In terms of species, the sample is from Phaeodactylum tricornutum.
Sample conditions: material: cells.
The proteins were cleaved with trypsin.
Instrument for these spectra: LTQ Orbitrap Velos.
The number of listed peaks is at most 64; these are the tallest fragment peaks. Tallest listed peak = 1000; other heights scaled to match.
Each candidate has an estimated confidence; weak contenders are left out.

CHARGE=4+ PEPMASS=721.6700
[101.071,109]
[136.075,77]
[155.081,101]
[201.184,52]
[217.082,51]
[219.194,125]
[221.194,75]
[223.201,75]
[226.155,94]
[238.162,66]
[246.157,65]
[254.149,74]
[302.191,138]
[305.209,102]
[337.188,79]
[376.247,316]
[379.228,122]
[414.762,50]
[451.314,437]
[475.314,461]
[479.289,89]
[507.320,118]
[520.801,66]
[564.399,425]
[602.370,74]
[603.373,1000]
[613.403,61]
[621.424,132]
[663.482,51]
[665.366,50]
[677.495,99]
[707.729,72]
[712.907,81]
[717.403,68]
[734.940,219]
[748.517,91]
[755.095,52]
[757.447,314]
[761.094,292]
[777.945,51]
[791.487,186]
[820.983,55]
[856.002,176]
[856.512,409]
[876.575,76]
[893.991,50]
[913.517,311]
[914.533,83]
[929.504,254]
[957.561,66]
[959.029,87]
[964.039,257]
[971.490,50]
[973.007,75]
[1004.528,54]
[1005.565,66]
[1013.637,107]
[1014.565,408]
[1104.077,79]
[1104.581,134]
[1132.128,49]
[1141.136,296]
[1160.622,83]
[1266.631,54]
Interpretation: (+304.21)-AVQPGVTTDEIDQIVHQAILK(+304.21)
Probability correct: 0.99
Modifications: an iTRAQ 8-plex tag on the N-terminus and an iTRAQ 8-plex tag on K21; Calculated monoisotopic mass: 2882.6327 Da; Backbone bonds with an ion: 17 of 20; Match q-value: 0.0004; Species: Phaeodactylum tricornutum; Stretches of unproven order: P4-G5, D12-Q13, I14-V15
Interpreted peaks:
101.07	Q immonium
155.08	internal-PG
217.08	internal-TD
254.15	internal-PGV
305.21	whole tag
376.25	b_1
451.31	y_1
475.31	b_2
507.32	y_6^2
564.40	y_2
603.37	b_3
613.40	y_8^2
677.50	y_3
717.40	precursor-17^4
734.94	y_10^2
748.52	y_4
757.45	b_5
761.09	y_18^3
791.49	y_11^2
856.00	y_12^2
856.51	b_6
876.58	y_5
913.52	y_13^2
957.56	b_7
964.04	y_14^2
1004.53	b_16^2
1005.57	y_15-18^2
1013.64	y_6
1014.57	y_15^2
1104.08	b_18^2
1104.58	b_18^2+i
1132.13	y_18-18^2
1141.14	y_18^2
1160.62	b_19^2